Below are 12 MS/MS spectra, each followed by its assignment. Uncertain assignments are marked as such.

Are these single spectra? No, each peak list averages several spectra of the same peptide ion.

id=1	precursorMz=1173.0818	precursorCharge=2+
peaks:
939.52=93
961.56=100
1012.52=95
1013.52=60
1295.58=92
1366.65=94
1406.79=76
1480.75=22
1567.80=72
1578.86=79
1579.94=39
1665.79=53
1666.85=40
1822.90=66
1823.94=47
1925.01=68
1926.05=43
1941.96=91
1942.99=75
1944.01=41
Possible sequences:
- (itraq8)-VFEVSLADLQGDEDNAYR 90%
Formula: C95[13C]7H157N26[15N]O36
Calculated monoisotopic mass: 2344.1490 Da
Explained intensity: 70%
What each peak is: 939.52: y8, 961.56: b6-H2O, 1295.58: y11, 1366.65: y12, 1406.79: b10, 1578.86: b12, 1579.94: b12 isotope, 1665.79: y15, 1666.85: y15 isotope, 1822.90: b14, 1823.94: b14 isotope, 1941.96: y17, 1942.99: y17 isotope

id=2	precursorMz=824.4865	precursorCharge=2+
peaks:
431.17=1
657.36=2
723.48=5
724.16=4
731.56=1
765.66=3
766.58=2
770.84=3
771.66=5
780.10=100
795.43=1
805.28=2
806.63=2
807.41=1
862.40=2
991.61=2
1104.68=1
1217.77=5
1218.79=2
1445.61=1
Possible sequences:
- (itraq8)-TVLIMELINNIA 90%
Formula: C67[13C]7H130N17[15N]O21S
Calculated monoisotopic mass: 1646.9584 Da
Explained intensity: 10%
What each peak is: 431.17: y4, 657.36: y6, 731.56: b4, 991.61: b6, 1104.68: b7, 1217.77: b8, 1218.79: b8 isotope

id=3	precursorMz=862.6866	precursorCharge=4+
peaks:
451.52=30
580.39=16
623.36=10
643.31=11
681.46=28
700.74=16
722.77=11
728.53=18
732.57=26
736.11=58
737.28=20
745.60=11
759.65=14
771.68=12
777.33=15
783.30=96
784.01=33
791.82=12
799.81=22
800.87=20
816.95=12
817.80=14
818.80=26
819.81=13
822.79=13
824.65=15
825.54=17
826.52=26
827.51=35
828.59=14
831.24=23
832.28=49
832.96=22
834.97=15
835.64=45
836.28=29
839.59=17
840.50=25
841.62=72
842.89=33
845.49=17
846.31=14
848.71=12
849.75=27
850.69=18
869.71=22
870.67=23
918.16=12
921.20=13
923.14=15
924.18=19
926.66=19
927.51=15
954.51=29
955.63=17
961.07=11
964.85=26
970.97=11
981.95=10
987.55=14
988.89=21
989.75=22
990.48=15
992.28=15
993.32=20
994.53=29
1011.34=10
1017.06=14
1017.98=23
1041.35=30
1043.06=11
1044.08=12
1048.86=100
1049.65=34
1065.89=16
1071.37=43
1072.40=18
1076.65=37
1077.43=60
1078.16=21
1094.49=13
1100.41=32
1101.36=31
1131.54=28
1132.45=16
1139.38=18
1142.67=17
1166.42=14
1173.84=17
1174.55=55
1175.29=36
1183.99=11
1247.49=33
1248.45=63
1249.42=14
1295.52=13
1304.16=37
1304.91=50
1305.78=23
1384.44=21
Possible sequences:
- (itraq8)-HTGPGILSM(ox)ANAGANTNGSQFFIC(cam)TEK(itraq8) 99%
Formula: C134[13C]14H235N41[15N]2O47S2
Calculated monoisotopic mass: 3446.7172 Da
Explained intensity: 24%
What each peak is: 451.52: y1, 580.39: y2, 681.46: y3, 736.11: b12 2+, 799.81: b14 2+, 841.62: y4, 954.51: y5, 955.63: y5 isotope, 961.07: y14 2+, 989.75: y15 2+, 993.32: b18 2+, 1100.41: b20 2+, 1174.55: b21 2+, 1247.49: b22 2+, 1248.45: y7, 1249.42: y7 isotope, 1304.16: b23 2+, 1384.44: b24 2+

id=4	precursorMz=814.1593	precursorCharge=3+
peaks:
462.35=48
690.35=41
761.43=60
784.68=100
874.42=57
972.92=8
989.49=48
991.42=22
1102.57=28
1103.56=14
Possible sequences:
- (itraq8)-LK(itraq8)DLLFLDLALDSTVR 90%
Formula: C98[13C]14H190N26[15N]2O31
Calculated monoisotopic mass: 2439.4562 Da
Explained intensity: 70%
What each peak is: 462.35: y4, 690.35: y6, 761.43: y7, 874.42: y8, 989.49: y9, 1102.57: y10, 1103.56: y10 isotope

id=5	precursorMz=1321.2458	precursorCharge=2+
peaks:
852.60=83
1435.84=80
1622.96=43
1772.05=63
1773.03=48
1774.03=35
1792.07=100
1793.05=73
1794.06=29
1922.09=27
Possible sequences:
- (itraq8)-FGIVEGLMTTVHSITATQK(itraq8) 60%
- something else 40%
What each peak is: 852.60: y5, 1772.05: b14-H2O, 1773.03: b14-H2O isotope, 1792.07: y14, 1793.05: y14 isotope

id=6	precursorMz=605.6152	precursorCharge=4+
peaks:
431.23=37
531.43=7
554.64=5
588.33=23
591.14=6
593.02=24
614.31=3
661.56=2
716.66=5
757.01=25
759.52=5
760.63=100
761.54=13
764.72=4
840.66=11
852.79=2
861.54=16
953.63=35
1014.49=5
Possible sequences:
- (itraq8)-VAILGAAGGIGQPLAMLMK(itraq8) 60%
- something else 40%
What each peak is: 554.64: y7 2+, 588.33: b3, 593.02: b11 2+, 760.63: y12 2+, 1014.49: b9

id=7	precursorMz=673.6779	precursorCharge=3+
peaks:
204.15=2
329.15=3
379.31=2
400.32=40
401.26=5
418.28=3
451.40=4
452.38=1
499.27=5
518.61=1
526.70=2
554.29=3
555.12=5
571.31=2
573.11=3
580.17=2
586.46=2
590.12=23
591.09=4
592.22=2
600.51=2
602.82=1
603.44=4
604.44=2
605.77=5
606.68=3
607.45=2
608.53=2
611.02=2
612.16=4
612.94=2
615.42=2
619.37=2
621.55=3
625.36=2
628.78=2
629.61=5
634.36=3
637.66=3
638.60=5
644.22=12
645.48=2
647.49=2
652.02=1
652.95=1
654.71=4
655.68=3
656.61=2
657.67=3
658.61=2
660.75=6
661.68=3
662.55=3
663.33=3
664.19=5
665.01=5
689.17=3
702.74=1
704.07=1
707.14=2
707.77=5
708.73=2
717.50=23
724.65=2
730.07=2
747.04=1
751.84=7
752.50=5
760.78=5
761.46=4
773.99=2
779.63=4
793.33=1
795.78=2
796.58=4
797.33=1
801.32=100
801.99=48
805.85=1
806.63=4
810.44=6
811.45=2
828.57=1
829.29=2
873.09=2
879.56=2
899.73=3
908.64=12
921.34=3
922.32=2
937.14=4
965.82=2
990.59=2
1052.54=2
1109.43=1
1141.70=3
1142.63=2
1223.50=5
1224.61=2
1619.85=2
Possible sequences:
- (itraq8)-GMDVVDMGNPLSVPVGGA 90%
Formula: C79[13C]7H143N22[15N]O28S2
Calculated monoisotopic mass: 2018.0120 Da
Explained intensity: 46%
What each peak is: 204.15: y3, 400.32: y5, 401.26: y5 isotope, 499.27: y6, 586.46: y7, 590.12: b3-H2O, 591.09: b3-H2O isotope, 608.53: b3, 717.50: b11 2+, 796.58: y9, 801.32: b13-H2O 2+, 806.63: b5, 810.44: b13 2+, 908.64: b15 2+, 937.14: b16 2+, 965.82: b17 2+, 1619.85: b13

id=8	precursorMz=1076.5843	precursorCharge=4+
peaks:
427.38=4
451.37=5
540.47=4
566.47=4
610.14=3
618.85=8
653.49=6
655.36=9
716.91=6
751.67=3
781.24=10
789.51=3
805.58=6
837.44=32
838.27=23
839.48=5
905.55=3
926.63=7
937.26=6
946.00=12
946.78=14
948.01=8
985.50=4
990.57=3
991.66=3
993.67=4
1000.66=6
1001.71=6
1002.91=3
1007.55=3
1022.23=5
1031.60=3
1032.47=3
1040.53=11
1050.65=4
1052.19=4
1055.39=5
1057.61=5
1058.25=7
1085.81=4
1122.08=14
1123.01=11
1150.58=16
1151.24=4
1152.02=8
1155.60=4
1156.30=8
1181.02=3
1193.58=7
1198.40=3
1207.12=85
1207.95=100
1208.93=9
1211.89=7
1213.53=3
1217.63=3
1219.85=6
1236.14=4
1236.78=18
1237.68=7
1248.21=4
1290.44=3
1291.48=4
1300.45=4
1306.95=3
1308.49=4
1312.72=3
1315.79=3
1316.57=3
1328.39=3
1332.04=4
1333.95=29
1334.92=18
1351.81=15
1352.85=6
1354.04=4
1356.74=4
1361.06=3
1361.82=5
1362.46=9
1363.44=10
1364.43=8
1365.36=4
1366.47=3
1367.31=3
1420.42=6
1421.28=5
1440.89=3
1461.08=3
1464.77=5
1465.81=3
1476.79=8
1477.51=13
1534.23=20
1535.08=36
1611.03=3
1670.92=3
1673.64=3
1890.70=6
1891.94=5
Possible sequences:
- (itraq8)-K(itraq8)TEIFGFEIPTEIEGIPSEILDPVNSWSDK(itraq8) 99%
Formula: C176[13C]21H308N43[15N]3O60
Calculated monoisotopic mass: 4302.3079 Da
Explained intensity: 36%
What each peak is: 451.37: y1, 566.47: y2, 618.85: y8 2+, 653.49: y3, 781.24: b8 2+, 837.44: b9 2+, 926.63: y5, 946.00: y14 2+, 1040.53: y6, 1122.08: b14 2+, 1150.58: b15 2+, 1207.12: b16 2+, 1236.78: y8, 1237.68: y8 isotope, 1315.79: y21 2+, 1351.81: y9, 1352.85: y9 isotope, 1363.44: y22-H2O 2+ or b19 2+, 1420.42: b20 2+, 1464.77: y10, 1465.81: y10 isotope, 1476.79: b21 2+, 1534.23: b22 2+

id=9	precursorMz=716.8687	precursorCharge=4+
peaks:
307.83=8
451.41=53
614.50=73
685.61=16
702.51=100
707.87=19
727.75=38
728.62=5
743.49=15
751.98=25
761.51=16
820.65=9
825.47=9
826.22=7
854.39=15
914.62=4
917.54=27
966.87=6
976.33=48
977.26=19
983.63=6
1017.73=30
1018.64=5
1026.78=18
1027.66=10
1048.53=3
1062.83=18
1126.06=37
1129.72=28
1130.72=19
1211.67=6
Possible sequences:
- (itraq8)-AMPN(deam)TLMFRPADGNETAGAYK(itraq8) 80%
- (itraq8)-AMPNTLMFRPADGN(deam)ETAGAYK(itraq8) 20%
What each peak is (top candidate): 307.83: y2 2+, 451.41: y1, 614.50: y2, 685.61: y3, 702.51: b4-NH3, 820.65: b5, 854.39: b13 2+, 914.62: y6, 976.33: b15 2+, 1017.73: b16-H2O 2+, 1026.78: b16 2+, 1126.06: b19 2+, 1211.67: b8

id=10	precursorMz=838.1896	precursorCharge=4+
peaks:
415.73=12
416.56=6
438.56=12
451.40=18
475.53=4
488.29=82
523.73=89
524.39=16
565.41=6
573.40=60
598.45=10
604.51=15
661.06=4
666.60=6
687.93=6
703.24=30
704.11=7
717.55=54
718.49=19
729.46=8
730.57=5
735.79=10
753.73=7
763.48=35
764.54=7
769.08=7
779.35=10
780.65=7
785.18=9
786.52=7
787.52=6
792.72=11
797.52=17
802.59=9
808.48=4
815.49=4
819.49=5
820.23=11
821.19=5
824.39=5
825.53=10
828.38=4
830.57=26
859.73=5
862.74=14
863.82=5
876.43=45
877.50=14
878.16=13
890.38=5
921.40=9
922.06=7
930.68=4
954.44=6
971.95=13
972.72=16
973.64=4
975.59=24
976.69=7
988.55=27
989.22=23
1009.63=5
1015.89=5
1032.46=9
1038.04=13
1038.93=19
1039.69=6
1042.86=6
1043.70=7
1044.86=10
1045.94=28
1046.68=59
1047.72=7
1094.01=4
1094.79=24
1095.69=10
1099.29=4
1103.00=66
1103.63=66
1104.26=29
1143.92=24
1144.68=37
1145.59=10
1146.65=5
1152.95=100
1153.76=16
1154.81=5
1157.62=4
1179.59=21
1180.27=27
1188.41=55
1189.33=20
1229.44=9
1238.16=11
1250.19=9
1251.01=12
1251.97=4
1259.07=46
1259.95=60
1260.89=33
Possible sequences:
- (itraq8)-GLELIPSEN(deam)FTSVSVMQ(deam)AVGSVMTN(deam)K(itraq8) 90%
Formula: C132[13C]14H241N33[15N]2O49S2
Calculated monoisotopic mass: 3348.7294 Da
Explained intensity: 17%
What each peak is: 451.40: y1, 475.53: b2, 604.51: b3, 717.55: b4, 718.49: b4 isotope, 780.65: y4-H2O, 830.57: b5, 1046.68: y17 2+, 1104.26: y18 2+, 1143.92: b8, 1259.07: b9

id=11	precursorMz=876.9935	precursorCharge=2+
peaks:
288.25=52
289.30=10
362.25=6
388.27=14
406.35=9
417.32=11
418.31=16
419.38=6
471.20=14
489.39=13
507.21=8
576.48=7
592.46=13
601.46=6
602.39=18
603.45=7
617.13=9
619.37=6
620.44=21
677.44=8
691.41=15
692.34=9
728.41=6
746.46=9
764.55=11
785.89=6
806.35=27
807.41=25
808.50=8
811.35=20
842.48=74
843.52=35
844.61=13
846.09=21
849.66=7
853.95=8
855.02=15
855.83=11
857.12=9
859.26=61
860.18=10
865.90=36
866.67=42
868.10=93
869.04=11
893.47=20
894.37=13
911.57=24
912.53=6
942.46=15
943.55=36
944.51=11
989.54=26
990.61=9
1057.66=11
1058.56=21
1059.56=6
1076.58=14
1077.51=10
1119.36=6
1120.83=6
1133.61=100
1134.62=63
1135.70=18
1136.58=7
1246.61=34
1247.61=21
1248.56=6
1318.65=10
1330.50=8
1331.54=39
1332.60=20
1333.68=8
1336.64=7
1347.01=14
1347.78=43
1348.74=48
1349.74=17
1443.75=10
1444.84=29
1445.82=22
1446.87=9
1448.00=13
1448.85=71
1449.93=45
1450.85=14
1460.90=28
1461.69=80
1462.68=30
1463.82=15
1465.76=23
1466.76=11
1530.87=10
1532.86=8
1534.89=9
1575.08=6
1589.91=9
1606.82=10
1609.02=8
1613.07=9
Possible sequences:
- (itraq8)-TTIGSFPQTVELR 99%
Formula: C71[13C]7H129N20[15N]O24
Calculated monoisotopic mass: 1751.9725 Da
Explained intensity: 42%
What each peak is: 288.25: y2, 406.35: b1, 417.32: y3, 489.39: b2-H2O, 507.21: b2, 592.46: a3, 602.39: b3-H2O, 603.45: b3-H2O isotope, 620.44: b3, 677.44: b4, 728.41: y6-NH3, 746.46: b5-H2O, 764.55: b5, 842.48: y7, 843.52: y7 isotope, 868.10: p-H2O 2+, 893.47: b6-H2O, 894.37: b6-H2O isotope, 911.57: b6, 912.53: b6 isotope, 989.54: y8, 1058.56: y9-H2O, 1076.58: y9, 1077.51: y9 isotope, 1133.61: y10, 1134.62: y10 isotope, 1246.61: y11, 1247.61: y11 isotope, 1318.65: b10-H2O, 1336.64: b10, 1347.78: y12, 1465.76: b11, 1466.76: b11 isotope

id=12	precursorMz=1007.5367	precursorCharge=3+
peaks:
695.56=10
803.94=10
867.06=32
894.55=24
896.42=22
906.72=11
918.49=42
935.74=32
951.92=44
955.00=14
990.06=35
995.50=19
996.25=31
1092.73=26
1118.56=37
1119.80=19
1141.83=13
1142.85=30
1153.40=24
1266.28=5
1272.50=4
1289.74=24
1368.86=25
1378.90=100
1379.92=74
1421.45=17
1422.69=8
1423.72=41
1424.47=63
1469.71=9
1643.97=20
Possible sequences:
- (itraq8)-ISSTVNSVGSAAPWAGIVTNSDSNILR 60%
- something else 40%
What each peak is: 867.06: b15 2+, 906.72: b6, 918.49: y8, 951.92: b17 2+, 1092.73: b8, 1118.56: y10, 1289.74: b11-H2O, 1378.90: b12, 1379.92: b12 isotope, 1423.72: b26 2+, 1643.97: b14-H2O

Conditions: Sample origin: Arabidopsis thaliana. Fragmentation | CID. Expect fragment mass errors of up to 0.5 m/z.